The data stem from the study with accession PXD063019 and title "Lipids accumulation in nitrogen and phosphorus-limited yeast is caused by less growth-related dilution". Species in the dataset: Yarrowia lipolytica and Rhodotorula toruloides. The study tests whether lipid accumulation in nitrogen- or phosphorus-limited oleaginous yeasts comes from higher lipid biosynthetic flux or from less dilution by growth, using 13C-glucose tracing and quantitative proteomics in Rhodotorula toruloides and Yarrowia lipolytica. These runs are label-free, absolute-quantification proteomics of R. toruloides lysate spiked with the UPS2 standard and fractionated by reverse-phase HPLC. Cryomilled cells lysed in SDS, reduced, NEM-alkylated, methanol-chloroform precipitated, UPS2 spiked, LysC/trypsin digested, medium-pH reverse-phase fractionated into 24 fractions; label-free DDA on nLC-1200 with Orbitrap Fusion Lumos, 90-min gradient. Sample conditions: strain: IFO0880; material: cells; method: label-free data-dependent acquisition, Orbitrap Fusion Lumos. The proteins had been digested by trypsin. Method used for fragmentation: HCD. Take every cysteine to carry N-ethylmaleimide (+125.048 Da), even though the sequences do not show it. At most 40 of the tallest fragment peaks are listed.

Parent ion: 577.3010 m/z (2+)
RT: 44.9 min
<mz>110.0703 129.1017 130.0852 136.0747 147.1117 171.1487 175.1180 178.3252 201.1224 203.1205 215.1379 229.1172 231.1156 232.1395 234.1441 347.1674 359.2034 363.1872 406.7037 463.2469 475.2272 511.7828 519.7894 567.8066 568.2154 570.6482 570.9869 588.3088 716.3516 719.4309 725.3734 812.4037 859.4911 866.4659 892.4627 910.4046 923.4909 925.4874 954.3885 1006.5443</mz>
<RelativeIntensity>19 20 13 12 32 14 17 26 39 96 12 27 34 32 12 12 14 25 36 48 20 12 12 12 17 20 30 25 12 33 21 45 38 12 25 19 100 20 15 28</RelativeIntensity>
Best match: MVGM[+15.9949]TGLTLSK - 99%
Modified residues: oxidation on M4 | Elemental formula: C48H88N12O16S2 | Explained intensity: 38% | Measured neutral mass: 1152.587 Da | Stretches of unproven order: T5-L9
Peak labels: 923.4909: y9; 203.1205: a2; 859.4911: y9-CH4SO; 231.1156: b2; 719.4309: y7; 147.1117: y1; 129.1017: y1-H2O; 130.0852: y1-NH3; 234.1441: y2; 866.4659: y8; 511.7828: y10++